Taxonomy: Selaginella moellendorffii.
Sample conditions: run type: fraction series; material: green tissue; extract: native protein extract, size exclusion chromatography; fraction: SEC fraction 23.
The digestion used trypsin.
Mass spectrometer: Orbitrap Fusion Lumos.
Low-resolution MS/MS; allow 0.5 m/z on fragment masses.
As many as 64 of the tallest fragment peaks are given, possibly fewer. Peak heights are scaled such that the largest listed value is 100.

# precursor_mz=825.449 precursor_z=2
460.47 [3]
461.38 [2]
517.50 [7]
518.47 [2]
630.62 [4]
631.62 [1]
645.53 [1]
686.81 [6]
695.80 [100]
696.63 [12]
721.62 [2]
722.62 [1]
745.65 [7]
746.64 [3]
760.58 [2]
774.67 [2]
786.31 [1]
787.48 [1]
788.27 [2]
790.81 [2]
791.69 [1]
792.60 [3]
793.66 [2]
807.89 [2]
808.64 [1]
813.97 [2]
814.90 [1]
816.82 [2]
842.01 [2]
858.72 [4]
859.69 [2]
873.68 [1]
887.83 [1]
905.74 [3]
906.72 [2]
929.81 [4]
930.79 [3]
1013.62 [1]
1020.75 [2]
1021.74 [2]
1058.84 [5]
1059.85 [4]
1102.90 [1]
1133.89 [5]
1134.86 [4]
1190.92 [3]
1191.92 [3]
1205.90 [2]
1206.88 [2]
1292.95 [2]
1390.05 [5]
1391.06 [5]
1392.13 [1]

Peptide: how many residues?
Peptide length = 15 residues.

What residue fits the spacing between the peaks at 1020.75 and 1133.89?
The distance between the peaks is 113.14, which fits the residue mass of leucine or isoleucine (L/I), 113.08.

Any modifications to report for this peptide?
Modifications to report: none.

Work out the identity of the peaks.
m/z 695.80: y13++
m/z 745.65: y7
m/z 517.50: y5
m/z 1390.05: y13
m/z 1391.06: y13 isotope
m/z 1058.84: y10
m/z 1133.89: b10
m/z 929.81: y9
m/z 1134.86: b10 isotope
m/z 858.72: y8
m/z 630.62: y6
m/z 1059.85: y10 isotope
m/z 746.64: y7 isotope
m/z 905.74: b8
m/z 460.47: y4
m/z 1190.92: b11
m/z 792.60: b7
m/z 1020.75: b9
m/z 859.69: y8 isotope
m/z 721.62: b6
m/z 1021.74: b9 isotope
m/z 793.66: b7 isotope
m/z 518.47: y5 isotope
m/z 631.62: y6 isotope
m/z 722.62: b6 isotope

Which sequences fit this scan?
FLPSFEALDIGTALR
Assignment confidence: 99%
Other candidates: -